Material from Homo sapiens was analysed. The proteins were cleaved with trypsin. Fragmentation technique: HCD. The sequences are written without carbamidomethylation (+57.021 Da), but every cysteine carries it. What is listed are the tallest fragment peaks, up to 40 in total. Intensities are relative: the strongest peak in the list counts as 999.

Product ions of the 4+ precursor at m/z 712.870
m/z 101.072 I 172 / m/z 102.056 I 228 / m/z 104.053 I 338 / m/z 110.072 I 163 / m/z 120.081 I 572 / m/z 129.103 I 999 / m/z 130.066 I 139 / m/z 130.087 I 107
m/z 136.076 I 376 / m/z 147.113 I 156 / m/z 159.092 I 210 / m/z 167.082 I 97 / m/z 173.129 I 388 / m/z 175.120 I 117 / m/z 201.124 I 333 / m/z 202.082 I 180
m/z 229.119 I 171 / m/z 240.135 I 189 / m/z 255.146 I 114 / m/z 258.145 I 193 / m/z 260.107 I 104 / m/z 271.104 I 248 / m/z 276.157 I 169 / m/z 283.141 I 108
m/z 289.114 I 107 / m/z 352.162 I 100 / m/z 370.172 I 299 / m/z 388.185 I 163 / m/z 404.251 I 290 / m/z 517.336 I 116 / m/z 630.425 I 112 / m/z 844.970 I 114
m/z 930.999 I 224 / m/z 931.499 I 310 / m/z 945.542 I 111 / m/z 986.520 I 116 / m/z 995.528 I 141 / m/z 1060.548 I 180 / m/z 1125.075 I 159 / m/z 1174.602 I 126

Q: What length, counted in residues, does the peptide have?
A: 25 residues long.

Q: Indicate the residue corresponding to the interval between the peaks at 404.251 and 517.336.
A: They sit 113.085 apart, and that matches leucine or isoleucine (L/I) (residue mass 113.084).

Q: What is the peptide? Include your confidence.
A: ISGGSVVEMQGDEMTRIIWELIKEK (99%)

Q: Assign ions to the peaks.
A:
y1: 147.11
y2: 276.16
y3: 404.25
y4: 517.34
y5: 630.43
y7: 945.54
y13^2: 844.97
y15^2: 931.00
y17^2: 1060.55
y18^2: 1125.08
y19^2: 1174.60
b2: 201.12
b3: 258.15
y1-H2O: 129.10
y1-NH3: 130.09
y2-NH3^2: 130.07
y16-NH3^2: 986.52
b3-H2O: 240.14
a2: 173.13
internal SGG: 202.08
internal VE: 229.12
internal MQ: 260.11
internal SGGS: 289.11
Q immonium: 101.07
E immonium: 102.06
M immonium: 104.05
W immonium: 159.09
y15^2 isotope: 931.50

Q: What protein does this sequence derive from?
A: Isocitrate dehydrogenase [NADP] cytoplasmic (IDH1, O75874), residues 5 to 29.

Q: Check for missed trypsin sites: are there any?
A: No cut occurred after R16 and K23, so the count is 2.